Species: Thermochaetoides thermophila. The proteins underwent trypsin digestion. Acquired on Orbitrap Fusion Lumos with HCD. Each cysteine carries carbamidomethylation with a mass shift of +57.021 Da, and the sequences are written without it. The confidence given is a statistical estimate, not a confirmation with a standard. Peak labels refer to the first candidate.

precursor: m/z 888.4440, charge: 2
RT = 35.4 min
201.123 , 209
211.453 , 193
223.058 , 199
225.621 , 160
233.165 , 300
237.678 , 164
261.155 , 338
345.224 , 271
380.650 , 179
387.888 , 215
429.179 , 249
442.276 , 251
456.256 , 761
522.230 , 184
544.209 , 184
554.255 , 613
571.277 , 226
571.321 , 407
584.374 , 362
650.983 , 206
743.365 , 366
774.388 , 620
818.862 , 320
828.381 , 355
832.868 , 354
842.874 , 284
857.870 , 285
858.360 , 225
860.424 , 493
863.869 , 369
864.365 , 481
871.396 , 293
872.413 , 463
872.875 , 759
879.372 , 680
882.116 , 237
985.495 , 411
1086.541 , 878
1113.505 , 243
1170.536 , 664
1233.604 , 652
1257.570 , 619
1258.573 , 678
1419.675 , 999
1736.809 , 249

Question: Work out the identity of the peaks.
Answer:
442.276	y4
571.321	y5
743.365	y7
872.413	y8
985.495	y9
1086.541	y10
1233.604	y11
1419.675	y13
774.388	y14(2+)
201.123	a2

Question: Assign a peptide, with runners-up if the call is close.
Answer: EVKGEFTIEGDEGPLR, 0.99